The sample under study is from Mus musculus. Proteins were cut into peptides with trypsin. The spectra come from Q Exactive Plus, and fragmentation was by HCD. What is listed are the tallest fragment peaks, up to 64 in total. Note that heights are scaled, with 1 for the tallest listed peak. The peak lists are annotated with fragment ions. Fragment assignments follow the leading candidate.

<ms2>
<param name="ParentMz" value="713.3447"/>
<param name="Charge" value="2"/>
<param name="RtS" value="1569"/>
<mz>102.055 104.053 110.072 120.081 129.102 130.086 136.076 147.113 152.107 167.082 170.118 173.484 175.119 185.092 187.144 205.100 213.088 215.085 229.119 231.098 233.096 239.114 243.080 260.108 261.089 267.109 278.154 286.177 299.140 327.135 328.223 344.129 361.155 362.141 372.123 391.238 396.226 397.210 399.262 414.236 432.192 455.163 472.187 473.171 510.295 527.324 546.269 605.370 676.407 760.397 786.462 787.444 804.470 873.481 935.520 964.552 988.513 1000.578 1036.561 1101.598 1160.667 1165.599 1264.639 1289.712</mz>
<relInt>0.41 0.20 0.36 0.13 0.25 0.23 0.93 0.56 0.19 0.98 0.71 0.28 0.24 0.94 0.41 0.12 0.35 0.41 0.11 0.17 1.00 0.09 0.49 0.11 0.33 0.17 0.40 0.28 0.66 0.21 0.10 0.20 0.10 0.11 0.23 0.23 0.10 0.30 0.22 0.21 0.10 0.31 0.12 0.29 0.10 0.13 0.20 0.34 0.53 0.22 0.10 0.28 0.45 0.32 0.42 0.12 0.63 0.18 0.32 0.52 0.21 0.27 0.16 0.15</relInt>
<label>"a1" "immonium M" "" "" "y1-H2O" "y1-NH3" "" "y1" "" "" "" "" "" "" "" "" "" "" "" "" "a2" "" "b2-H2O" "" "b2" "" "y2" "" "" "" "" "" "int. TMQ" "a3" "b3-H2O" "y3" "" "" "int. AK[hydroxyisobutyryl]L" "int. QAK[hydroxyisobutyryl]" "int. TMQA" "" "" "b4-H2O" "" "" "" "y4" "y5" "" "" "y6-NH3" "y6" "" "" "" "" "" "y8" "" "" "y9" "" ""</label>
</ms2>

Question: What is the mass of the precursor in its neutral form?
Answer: Subtract 1.00728 from the m/z and multiply the result by 2: 1424.675 Da.

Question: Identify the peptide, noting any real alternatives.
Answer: EMETMQAK[hydroxyisobutyryl]LMK [fairly high]

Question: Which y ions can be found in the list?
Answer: y1, y2, y3, y4, y5, y6, y8 and y9.

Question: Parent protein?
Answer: CAP-Gly domain-containing linker protein 1 (Clip1, Q922J3), residues 644 to 654.

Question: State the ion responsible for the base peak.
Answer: At m/z 233.096 the ion is a2, which denotes the first 2 residues (EM), charge 1+, minus CO.

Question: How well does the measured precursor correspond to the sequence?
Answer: Calculated m/z 713.3429 implies an error of +2.5 ppm.